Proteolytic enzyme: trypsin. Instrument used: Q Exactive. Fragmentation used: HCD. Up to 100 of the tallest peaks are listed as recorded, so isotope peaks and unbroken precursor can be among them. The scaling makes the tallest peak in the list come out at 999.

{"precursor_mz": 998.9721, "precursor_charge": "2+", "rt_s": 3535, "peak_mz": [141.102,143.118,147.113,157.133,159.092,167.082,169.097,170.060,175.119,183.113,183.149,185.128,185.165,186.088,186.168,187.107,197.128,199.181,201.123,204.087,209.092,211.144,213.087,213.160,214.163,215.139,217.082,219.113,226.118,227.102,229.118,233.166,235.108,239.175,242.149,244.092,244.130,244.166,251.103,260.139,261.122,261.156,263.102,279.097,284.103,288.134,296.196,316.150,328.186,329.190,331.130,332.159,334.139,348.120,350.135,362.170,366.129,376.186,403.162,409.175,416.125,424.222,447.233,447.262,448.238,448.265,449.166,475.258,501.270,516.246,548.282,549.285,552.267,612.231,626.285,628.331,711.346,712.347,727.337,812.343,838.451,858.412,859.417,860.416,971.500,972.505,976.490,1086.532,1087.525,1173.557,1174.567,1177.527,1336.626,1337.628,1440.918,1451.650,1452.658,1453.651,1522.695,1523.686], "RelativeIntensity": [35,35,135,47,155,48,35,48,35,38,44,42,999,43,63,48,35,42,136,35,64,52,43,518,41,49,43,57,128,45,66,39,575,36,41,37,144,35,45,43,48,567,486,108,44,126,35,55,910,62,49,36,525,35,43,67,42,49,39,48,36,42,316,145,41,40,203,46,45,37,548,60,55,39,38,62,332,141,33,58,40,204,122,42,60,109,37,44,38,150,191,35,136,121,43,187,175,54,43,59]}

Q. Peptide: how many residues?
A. A total of 16 residues.

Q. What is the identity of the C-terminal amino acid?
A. Residue: lysine (K).

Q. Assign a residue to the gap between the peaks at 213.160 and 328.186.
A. The residue mass of aspartate (D) is 115.027, which matches the gap of 115.026.

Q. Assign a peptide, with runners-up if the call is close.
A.
#1 LVDFADYSDLFYTWNK | 99%

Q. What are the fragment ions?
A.
147.113,y1
159.092,W immonium
185.165,a2
186.168,a2 isotope
201.123,internal DL-CO
213.160,b2
214.163,b2 isotope
219.113,internal FA
229.118,internal DL
235.108,internal DF-CO
244.130,y2-NH3
251.103,internal YS
260.139,internal TW-CO
261.156,y2
263.102,internal DF
279.097,internal DY
288.134,internal TW
316.150,internal SDL
328.186,b3
329.190,b3 isotope
334.139,internal DFA
348.120,internal DYS-H2O
350.135,internal ADY
362.170,internal VDF
366.129,internal DYS
376.186,internal DLF
424.222,internal LFY
447.233,y3
447.262,a4
448.238,y3 isotope
448.265,a4 isotope
449.166,internal DFAD
475.258,b4
548.282,y4
549.285,y4 isotope
711.346,y5
712.347,y5 isotope
858.412,y6
859.417,y6 isotope
860.416,y6 2nd isotope
971.500,y7
1086.532,y8
1173.557,y9
1174.567,y9 isotope
1336.626,y10
1337.628,y10 isotope
1451.650,y11
1452.658,y11 isotope
1453.651,y11 2nd isotope
1522.695,y12
1523.686,y12 isotope

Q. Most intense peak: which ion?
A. mz=185.165; ion=a2; description=the first 2 residues (LV), charge 1+, minus CO

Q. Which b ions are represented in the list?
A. b2, b3 and b4.

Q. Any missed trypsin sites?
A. None present.

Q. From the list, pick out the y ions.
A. y1, y2, y3, y4, y5, y6, y7, y8, y9, y10, y11 and y12.